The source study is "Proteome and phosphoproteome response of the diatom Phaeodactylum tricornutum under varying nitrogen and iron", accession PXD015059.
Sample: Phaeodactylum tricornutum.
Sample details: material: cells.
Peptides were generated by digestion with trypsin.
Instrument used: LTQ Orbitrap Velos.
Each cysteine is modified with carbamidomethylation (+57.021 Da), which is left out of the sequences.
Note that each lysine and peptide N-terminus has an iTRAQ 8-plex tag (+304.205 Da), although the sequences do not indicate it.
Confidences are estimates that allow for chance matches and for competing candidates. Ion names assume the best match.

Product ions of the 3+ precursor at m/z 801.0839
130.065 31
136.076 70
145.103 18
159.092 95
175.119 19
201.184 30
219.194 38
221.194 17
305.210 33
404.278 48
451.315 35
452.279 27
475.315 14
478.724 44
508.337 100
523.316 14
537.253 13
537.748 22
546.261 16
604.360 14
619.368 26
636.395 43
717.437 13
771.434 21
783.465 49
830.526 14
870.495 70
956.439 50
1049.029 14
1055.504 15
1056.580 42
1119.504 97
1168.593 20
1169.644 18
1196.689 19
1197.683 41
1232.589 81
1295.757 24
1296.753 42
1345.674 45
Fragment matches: 451.315: y1 +K, 508.337: y2 +G, 636.395: y3 +Q, 783.465: y4 +F, 870.495: y5 +S, 1056.580: y6 +W, 452.279: b1 +F, 523.316: b2 +A, 956.439: b6, 1119.504: b7 +Y, 1232.589: b8 +I, 1345.674: b9 +I, 619.368: y3-NH3, 1055.504: b7-CH4SO, 1168.593: b8-CH4SO, 136.076: imm. Y, 159.092: imm. W, 305.210: intact tag
Peptide call: FAM(ox)DNGYIIWSFQGK
Confidence: near certain, 99%
Mods: oxidation on M3 | Elemental formula: C98[13C]14H165N25[15N]2O29S | Calculated mass: 2400.2398 Da | Intensity explained: 63% | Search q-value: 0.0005 | Protein's organism: Phaeodactylum tricornutum | Neutral mass: 2400.230 Da